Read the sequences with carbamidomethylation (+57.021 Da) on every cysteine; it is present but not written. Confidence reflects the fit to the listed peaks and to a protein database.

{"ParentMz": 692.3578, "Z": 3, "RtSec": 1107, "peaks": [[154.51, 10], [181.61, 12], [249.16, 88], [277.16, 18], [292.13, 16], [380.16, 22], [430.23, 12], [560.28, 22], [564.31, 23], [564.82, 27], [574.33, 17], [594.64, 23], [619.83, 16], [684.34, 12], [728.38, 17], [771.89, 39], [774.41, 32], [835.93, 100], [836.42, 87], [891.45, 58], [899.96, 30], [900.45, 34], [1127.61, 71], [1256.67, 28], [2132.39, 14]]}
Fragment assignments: {"y5": 574.33, "y7": 774.41, "y10": 1127.61, "y10++": 564.31, "y11": 1256.67, "y13++": 728.38, "y14++": 771.89, "y16++": 835.93, "y17++": 899.96, "b2": 277.16, "y11-H2O++": 619.83, "y12-NH3++": 684.34, "y17-NH3++": 891.45, "a2": 249.16, "internal YQ": 292.13, "y10++ isotope": 564.82}
Leading candidate: IYQGASAQEPQKAEATNLR, high
Modified residues: none; Calculated monoisotopic mass: 2074.0443 Da; Share of listed intensity explained: 71%; Order taken from the database: I1-Y2, G4-A5, A7-Q8, P10-K12, A13-E14, A15-R19

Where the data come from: Protein digestion was performed with trypsin. Note that fragmentation was by HCD.